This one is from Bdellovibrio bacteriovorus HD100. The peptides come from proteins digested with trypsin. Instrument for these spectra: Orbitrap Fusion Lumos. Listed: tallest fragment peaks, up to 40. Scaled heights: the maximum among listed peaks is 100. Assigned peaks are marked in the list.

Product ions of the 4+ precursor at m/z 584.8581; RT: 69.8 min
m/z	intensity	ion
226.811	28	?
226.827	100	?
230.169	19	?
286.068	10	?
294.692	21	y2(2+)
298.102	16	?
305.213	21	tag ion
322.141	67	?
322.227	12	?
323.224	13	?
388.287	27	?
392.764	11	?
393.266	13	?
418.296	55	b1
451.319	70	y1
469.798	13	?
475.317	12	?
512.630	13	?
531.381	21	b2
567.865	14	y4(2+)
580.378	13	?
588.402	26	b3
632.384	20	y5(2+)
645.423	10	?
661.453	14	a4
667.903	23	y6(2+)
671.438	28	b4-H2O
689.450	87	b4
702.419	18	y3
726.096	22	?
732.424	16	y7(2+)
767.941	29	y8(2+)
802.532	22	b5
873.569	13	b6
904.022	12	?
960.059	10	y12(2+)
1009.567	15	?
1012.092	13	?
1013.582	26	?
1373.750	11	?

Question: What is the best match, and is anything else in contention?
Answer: (tmtpro)-ILGTIAEAEK(tmtpro)NHK(tmtpro)
Confidence: 99%

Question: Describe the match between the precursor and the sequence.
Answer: Error in ppm: -0.5 (calculated m/z 584.8584).

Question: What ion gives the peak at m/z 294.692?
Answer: The ion observed at m/z 294.692 is y2(2+). It represents the last 2 residues (HK), charge 2+.